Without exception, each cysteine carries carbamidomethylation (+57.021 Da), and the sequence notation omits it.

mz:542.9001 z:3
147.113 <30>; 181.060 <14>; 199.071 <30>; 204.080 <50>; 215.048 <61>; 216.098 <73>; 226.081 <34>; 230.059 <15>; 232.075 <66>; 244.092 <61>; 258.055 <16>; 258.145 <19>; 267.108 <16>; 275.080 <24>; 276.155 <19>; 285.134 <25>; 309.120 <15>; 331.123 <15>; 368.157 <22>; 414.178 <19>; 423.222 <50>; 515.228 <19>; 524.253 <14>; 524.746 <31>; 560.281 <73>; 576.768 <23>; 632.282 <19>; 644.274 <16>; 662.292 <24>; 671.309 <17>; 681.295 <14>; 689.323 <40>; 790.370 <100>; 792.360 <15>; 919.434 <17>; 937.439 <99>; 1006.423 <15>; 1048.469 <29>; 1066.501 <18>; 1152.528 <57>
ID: ACNESQFTEHFEK (high)
Elemental formula: C69H99N19O25S | Precursor error: +0.3 ppm | Intensity explained: 76% | Backbone bonds with an ion: 9 of 12 | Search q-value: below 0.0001 | Species: Bdellovibrio bacteriovorus | Residues whose order the peaks leave open: A1-C2, N3-E4, S5-Q6
Ion assignments:
147.113: y1
204.080: a2
216.098: int. SQ
226.081: int. NE-H2O
232.075: b2
244.092: int. NE
258.145: y2-H2O
267.108: int. EH
275.080: int. CN
276.155: y2
285.134: int. HF
331.123: int. NES
368.157: int. TEH
414.178: int. EHF
423.222: y3
560.281: y4
576.768: y9(2+)
632.282: y10-H2O(2+)
671.309: y5-H2O
689.323: y5
790.370: y6
919.434: y7-H2O
937.439: y7
1048.469: y8-NH3
1152.528: y9

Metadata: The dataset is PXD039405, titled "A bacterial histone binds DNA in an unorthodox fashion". Conditions of this sample: organism: Bdellovibrio bacteriovorus; material: cells; extract: whole cell extract; method: Q Exactive, HCD, 120 min gradient. The peptides come from proteins digested with trypsin. The fragmentation method was HCD.